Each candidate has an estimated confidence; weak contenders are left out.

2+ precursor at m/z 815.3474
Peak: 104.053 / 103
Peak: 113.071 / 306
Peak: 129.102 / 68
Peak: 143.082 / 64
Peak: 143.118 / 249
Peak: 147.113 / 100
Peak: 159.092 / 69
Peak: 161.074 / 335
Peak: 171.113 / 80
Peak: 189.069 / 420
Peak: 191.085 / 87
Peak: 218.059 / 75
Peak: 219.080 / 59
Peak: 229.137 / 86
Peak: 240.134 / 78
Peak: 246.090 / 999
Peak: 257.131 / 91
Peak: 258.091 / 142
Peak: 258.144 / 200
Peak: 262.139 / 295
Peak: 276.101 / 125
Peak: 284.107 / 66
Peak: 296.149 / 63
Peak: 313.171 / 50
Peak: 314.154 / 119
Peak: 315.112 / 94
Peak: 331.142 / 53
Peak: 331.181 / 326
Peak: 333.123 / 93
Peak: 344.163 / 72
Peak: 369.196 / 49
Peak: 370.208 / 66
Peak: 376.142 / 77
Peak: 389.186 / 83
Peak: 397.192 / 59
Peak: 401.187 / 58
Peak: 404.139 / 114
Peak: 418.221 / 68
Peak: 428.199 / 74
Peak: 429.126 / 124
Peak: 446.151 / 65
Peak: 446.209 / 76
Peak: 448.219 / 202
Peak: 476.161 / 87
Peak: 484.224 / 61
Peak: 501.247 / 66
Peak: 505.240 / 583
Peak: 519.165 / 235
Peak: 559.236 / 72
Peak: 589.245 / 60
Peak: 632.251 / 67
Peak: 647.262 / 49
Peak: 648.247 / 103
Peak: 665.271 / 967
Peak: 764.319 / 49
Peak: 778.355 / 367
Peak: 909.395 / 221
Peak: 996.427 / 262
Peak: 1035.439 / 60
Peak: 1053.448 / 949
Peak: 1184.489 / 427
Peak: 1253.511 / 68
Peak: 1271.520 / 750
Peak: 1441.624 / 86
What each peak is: 147.11 is y1 +K | 262.14 is y2 +D | 448.22 is y3 +W | 505.24 is y4 +G | 665.27 is y5 +C[Carbamidomethyl] | 778.36 is y6 +I | 909.40 is y7 +M | 996.43 is y8 +S | 1053.45 is y9 +G | 1184.49 is y10 +M | 1271.52 is y11 +S | 1441.62 is y13 +GL | 189.07 is b2 +GM | 246.09 is b3 +G | 446.21 is b5 +LS | 129.10 is y1-H2O | 647.26 is y5-H2O | 648.25 is y5-NH3 | 1035.44 is y9-H2O | 1253.51 is y11-H2O | 428.20 is b5-H2O | 559.24 is b6-H2O | 161.07 is a2 | 143.12 is internal GL-CO | 171.11 is internal GL | 191.09 is internal SM-CO | 218.06 is internal C[Carbamidomethyl]G | 219.08 is internal SM | 240.13 is internal GLS-H2O | 258.09 is internal SMG-H2O | 258.14 is internal GLS | 276.10 is internal SMG | 331.14 is internal IC[Carbamidomethyl]G | 389.19 is internal MGLS | 404.14 is internal C[Carbamidomethyl]GW | 519.17 is internal C[Carbamidomethyl]GWD | 104.05 is imm M | 159.09 is imm W
Shortlist:
- GMGLSMGSMIC[Carbamidomethyl]GWDK	99%
Modified residues: carbamidomethylation on C11; Chemical formula: C67H108N18O21S4; Theoretical neutral mass: 1628.6819 Da; Error: -1.0 ppm; Explained intensity: 80%; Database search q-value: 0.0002; Precursor neutral mass: 1628.680 Da; Order not shown by the fragments: G1-M2

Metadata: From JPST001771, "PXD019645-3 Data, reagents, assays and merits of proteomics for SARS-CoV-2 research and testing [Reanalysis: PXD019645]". Experimental condition: material: cells. The proteins underwent trypsin digestion. Instrument = Orbitrap Fusion Lumos.